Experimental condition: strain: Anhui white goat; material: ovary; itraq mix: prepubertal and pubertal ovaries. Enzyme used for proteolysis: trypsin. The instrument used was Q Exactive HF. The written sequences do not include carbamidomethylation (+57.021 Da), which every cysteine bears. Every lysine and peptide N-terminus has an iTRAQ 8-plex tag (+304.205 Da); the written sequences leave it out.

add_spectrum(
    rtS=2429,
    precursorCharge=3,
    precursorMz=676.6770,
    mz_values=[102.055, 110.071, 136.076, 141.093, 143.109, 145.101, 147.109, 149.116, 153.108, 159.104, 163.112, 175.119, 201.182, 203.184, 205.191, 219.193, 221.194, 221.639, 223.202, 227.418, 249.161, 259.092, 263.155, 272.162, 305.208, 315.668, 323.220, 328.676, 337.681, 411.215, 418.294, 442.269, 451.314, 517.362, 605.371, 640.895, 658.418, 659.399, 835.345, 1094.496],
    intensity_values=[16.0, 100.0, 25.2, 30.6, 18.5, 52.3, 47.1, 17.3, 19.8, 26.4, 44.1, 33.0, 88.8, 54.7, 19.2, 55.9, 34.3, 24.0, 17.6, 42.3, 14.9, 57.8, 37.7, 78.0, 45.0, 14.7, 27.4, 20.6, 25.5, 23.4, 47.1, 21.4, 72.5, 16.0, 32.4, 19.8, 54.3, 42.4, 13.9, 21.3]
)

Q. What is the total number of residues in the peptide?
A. Residue count: 13.

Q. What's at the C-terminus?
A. R, that is, arginine.

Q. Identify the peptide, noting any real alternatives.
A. HTMFILEQEEYQR (confidence 0.98)

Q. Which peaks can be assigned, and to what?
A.
y_1 175.119
y_8 1094.496
b_1 442.269
b_1 2+ 221.639
b_2 2+ 272.162
b_3 2+ 337.681
b_4 2+ 411.215
y_6-NH3 835.345
b_2-H2O 2+ 263.155
b_3-H2O 2+ 328.676
immonium E 102.055
immonium H 110.071
immonium Y 136.076